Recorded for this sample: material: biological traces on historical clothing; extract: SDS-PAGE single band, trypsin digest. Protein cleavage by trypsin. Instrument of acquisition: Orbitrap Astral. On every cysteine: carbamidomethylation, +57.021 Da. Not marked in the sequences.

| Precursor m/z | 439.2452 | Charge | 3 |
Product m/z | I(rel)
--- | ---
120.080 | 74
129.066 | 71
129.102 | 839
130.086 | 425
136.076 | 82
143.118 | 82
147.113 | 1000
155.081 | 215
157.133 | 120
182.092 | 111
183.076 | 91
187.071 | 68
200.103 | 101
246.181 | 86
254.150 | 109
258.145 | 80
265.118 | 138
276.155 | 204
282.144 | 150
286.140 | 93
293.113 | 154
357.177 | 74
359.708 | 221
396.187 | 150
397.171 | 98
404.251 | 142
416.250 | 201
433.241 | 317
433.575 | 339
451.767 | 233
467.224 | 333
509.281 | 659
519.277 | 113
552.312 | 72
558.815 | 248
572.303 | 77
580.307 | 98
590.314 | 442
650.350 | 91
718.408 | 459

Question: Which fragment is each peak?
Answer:
129.102  y1-H2O
130.086  y1-NH3
147.113  y1
182.092  b2-H2O
183.076  b2-NH3
187.071  internal DA
200.103  b2
246.181  y2
258.145  internal ASV
282.144  b3-NH3
286.140  internal AVD
357.177  internal AVDA
359.708  y7^2
396.187  b4-H2O
397.171  b4-NH3
404.251  y4
416.250  y8^2
433.241  precursor-H2O^3
433.575  precursor-H2O^3 13C
451.767  y9^2
467.224  b5-H2O
509.281  y10^2
519.277  y5
558.815  y11^2
572.303  y6-H2O
580.307  b6-H2O
590.314  y6
718.408  y7

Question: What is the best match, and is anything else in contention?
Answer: QAVDAIKADASVK
Match probability: 99%